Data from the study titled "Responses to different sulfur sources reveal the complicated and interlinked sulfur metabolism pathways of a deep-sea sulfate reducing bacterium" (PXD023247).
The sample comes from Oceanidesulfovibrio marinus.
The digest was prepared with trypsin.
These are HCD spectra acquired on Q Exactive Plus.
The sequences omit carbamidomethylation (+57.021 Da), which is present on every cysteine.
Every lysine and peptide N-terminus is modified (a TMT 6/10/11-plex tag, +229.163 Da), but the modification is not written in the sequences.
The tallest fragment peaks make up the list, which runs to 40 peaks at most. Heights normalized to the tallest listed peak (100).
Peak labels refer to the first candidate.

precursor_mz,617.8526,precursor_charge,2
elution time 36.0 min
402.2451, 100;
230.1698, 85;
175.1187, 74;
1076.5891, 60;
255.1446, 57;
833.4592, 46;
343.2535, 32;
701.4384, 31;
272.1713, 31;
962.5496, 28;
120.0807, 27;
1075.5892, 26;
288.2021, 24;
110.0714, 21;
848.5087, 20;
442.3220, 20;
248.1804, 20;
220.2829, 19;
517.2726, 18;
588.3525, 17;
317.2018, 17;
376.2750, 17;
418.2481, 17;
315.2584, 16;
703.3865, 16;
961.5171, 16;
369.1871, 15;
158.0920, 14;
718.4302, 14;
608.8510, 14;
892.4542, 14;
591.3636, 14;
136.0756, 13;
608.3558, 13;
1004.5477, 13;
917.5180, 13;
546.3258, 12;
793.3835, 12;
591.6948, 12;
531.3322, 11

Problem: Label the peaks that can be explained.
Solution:
m/z 175.1187: y1
m/z 402.2451: y4
m/z 517.2726: y5
m/z 793.3835: y7
m/z 892.4542: y8
m/z 343.2535: b1
m/z 442.3220: b2
m/z 718.4302: b4
m/z 833.4592: b5
m/z 961.5171: b7
m/z 158.0920: y1-NH3
m/z 315.2584: a1
m/z 608.8510: parent-H2O++
m/z 120.0807: F immonium
m/z 230.1698: whole tag

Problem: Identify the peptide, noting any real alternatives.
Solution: LVFEN(+0.98)GAVR
Posterior probability: 0.99
Alternatives: none found

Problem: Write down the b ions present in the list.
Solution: b1, b2, b4, b5 and b7.